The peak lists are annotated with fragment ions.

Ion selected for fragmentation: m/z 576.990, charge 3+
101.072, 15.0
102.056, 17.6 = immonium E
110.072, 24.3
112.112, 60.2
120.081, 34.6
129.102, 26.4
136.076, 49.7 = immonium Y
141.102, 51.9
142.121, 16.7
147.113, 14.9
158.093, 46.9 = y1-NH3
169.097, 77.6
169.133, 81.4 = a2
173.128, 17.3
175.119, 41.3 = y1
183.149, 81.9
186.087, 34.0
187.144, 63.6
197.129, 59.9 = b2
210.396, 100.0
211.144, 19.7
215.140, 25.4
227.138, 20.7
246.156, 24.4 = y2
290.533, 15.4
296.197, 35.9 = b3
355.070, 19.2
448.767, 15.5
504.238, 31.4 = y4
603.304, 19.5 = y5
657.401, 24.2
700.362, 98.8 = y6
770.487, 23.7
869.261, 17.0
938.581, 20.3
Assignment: VPVVIYSGLTPVEEAR (0.90)
PTMs: none
Theoretical neutral mass: 1727.9458 Da
Cleavages seen: 7 of 15
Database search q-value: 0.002
From protein: DGQHR domain-containing protein (H16_A3233, Q0K6R3)
Location: 145-160
Precursor neutral mass: 1727.948 Da
Stretches of unproven order: V1-P2, V4-T10

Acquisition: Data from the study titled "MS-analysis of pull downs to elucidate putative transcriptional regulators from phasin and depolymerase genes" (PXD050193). Organism(s): Cupriavidus necator H16. The sample: strain: Re2058/pCB113 (derived from H16); material: promoter pull-down eluate from crude protein extract; medium: mineral salts medium with canola oil and urea; treatment: promoter DNA pull-down. The digestion used trypsin. The instrument was Q Exactive HF. Note that fragments of known charge are reported as if singly charged.